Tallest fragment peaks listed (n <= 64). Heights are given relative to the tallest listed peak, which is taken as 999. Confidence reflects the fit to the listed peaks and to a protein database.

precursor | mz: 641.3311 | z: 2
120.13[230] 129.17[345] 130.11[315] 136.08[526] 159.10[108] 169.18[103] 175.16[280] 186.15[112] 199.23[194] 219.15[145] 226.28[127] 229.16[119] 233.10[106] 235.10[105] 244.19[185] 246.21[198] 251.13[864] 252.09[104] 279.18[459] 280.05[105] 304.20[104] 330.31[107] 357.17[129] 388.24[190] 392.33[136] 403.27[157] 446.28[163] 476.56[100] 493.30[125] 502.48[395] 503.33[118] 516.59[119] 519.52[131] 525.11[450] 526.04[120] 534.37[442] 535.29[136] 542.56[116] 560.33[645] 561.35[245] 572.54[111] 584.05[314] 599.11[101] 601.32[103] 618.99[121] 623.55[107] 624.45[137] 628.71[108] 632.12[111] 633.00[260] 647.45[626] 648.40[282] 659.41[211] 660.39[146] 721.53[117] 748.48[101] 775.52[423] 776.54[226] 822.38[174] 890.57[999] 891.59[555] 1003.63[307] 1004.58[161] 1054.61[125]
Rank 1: DYIDKLMVER (confidence 0.99)
Mods: none; Molecular formula: C56H92N14O18S; Calculated mass: 1280.6435 Da; Neutral mass: 1280.648 Da; Order taken from the database: none
Peak assignments: Y immonium = 136.08, y1 = 175.16, a2 = 251.13, b2 = 279.18, y2 = 304.20, b3 = 392.33, y3 = 403.27, y8++ = 502.48, y4 = 534.37, y4 iso1 = 535.29, y9++ = 584.05, y5 = 647.45, y5 iso1 = 648.40, b6 = 748.48, y6 = 775.52, y6 iso1 = 776.54, y7 = 890.57, y7 iso1 = 891.59, y8 = 1003.63, y8 iso1 = 1004.58

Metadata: Protease used: trypsin. Fragmentation: HCD; instrument: Orbitrap Fusion. Low-resolution MS/MS; allow 0.5 m/z on fragment masses.